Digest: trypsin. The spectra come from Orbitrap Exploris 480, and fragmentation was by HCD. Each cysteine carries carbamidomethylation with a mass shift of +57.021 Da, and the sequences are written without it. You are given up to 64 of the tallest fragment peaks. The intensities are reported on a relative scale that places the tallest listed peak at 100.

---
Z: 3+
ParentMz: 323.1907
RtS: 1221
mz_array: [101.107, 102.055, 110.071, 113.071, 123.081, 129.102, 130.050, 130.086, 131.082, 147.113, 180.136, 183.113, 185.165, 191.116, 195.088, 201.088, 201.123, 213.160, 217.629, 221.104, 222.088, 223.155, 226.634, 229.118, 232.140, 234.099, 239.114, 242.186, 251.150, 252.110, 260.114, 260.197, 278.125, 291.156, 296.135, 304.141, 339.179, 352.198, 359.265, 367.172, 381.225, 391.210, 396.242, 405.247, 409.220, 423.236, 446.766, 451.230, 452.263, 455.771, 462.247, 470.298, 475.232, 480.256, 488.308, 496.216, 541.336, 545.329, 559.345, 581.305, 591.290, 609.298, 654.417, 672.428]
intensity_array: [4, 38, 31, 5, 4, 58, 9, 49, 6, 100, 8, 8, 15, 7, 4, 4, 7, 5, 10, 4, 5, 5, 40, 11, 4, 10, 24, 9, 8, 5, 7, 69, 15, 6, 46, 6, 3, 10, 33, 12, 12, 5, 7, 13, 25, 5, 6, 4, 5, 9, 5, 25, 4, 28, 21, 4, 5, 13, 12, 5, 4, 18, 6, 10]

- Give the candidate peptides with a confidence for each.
  GTHIAEVLK (prob. 99%)

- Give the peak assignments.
  147.113 -> y1, 260.197 -> y2, 359.265 -> y3, 180.136 -> y3(2+), 488.308 -> y4, 559.345 -> y5, 672.428 -> y6, 405.247 -> y7(2+), 455.771 -> y8(2+), 296.135 -> b3, 409.220 -> b4, 480.256 -> b5, 609.298 -> b6, 129.102 -> y1-H2O, 130.086 -> y1-NH3, 242.186 -> y2-H2O, 470.298 -> y4-H2O, 541.336 -> y5-H2O, 654.417 -> y6-H2O, 396.242 -> y7-H2O(2+), 446.766 -> y8-H2O(2+), 278.125 -> b3-H2O, 391.210 -> b4-H2O, 462.247 -> b5-H2O, 591.290 -> b6-H2O, 131.082 -> a2, 381.225 -> a4, 452.263 -> a5, 581.305 -> a6, 185.165 -> internal-VL-CO, 201.088 -> internal-AE, 201.123 -> internal-EV-CO, 213.160 -> internal-VL, 221.104 -> internal-TH-H2O, 223.155 -> internal-HI-CO, 229.118 -> internal-EV, 239.114 -> internal-TH, 251.150 -> internal-HI, 352.198 -> internal-THI, 423.236 -> internal-THIA, 451.230 -> internal-HIAE, 101.107 -> immonium K, 102.055 -> immonium E, 110.071 -> immonium H

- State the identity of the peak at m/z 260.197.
  That's y2 at m/z 260.197, in other words the last 2 residues (LK), charge 1+.

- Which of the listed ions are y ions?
  y1, y2, y3, y4, y5, y6, y7 and y8.

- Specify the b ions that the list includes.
  b3, b4, b5 and b6.